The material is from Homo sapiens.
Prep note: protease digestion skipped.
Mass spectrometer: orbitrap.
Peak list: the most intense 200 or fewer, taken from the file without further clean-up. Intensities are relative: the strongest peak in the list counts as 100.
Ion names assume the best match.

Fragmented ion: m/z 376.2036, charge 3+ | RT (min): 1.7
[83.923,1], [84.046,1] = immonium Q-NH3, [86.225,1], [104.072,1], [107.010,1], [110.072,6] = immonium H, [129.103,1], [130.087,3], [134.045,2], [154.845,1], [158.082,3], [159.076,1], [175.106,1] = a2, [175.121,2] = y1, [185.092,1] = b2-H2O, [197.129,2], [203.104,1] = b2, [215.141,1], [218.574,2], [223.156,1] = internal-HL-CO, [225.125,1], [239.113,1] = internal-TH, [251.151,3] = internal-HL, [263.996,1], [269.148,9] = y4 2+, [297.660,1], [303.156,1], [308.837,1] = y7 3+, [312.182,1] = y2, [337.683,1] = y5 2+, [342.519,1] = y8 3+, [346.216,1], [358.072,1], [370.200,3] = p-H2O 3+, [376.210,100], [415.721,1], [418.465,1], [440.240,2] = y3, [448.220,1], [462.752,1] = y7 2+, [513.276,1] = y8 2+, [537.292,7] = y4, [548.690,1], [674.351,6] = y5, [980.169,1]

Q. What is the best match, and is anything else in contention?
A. TTHLHPQHR
Match confidence: probable
Could also be: none close